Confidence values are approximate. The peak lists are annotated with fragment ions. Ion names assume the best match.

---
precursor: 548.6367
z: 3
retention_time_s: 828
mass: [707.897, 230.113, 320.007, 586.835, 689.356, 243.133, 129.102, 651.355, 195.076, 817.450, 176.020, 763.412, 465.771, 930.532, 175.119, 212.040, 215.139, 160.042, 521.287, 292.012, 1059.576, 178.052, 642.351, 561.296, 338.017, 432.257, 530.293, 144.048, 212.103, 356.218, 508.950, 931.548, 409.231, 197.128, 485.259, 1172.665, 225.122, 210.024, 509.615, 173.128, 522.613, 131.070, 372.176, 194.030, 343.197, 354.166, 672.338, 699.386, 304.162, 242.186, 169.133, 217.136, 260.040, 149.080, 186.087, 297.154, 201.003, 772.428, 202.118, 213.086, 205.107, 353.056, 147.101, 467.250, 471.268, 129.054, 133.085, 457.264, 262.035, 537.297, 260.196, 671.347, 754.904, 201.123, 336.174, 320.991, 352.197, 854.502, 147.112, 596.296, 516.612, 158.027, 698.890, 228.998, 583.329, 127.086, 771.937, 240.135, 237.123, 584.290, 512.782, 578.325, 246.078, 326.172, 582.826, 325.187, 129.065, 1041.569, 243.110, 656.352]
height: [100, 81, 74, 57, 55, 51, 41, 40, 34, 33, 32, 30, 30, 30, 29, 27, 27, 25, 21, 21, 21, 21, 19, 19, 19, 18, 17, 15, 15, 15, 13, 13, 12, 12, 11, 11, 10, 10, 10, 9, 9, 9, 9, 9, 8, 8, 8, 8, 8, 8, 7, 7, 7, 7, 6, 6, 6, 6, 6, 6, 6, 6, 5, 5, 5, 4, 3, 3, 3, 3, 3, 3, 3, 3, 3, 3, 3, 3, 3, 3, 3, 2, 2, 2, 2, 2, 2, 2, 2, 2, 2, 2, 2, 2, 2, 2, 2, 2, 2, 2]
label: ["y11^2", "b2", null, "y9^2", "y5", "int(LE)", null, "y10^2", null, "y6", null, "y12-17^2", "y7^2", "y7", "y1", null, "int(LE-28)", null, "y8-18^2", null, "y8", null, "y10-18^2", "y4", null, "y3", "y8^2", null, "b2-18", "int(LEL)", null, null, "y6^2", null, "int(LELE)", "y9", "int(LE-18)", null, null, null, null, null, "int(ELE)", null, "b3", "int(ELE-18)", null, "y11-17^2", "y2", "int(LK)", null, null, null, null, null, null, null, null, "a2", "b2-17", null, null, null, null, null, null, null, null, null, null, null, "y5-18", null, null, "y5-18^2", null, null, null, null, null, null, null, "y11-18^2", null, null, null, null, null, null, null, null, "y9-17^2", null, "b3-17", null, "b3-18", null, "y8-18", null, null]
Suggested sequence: TQLELELKQEKER - 99%
Molecular formula: C70H122N20O25; Mass error: -0.4 ppm; Matched intensity: 60%; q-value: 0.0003; Precursor neutral mass: 1642.888 Da

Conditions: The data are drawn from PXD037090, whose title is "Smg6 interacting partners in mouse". This one is from Mus musculus. The sample: material: testis lysate; treatment: immunoprecipitation with anti-SMG7. The proteins underwent trypsin digestion. The mass spectrometer used was LTQ Orbitrap Elite, with HCD as the fragmentation method.